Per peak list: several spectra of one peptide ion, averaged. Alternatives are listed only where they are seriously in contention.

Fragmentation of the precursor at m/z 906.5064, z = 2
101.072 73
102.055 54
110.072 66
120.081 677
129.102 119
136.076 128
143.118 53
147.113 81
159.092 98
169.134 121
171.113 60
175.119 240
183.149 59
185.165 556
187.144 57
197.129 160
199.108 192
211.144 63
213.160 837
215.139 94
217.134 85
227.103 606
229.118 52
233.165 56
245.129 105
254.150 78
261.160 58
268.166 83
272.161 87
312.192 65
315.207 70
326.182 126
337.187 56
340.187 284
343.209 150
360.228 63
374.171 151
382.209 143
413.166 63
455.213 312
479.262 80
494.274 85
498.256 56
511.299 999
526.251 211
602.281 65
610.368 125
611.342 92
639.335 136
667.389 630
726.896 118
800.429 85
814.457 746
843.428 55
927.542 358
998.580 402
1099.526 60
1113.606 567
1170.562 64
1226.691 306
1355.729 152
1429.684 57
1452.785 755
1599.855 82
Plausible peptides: {"VLFPEIDALFGVPAPAR": "99%"}
Chemical formula: C87H134N20O22; Share of listed intensity explained: 76%; Bonds covered: 11 of 16
Annotation:
E immonium 102.055
F immonium 120.081
int. VP-CO 169.134
y1 175.119
a2 185.165
int. VP 197.129
int. PE-CO 199.108
b2 213.160
int. FP-CO 217.134
int. PE 227.103
int. ID 229.118
int. LF-CO 233.165
int. FP 245.129
int. GVP 254.150
int. LF 261.160
int. VPA 268.166
y3-NH3 326.182
int. PAPA 337.187
int. PEI 340.187
y3 343.209
b3 360.228
int. FPE 374.171
int. PEID 455.213
y5-NH3 494.274
y5 511.299
int. PEIDA 526.251
y6 610.368
int. PEIDAL 639.335
y7 667.389
y14++ 726.896
y15++ 800.429
y9 927.542
y11 1113.606
y12 1226.691
y13 1355.729
y14 1452.785
y15 1599.855

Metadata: This one is from Escherichia coli. The technique used to fragment the peptides was HCD.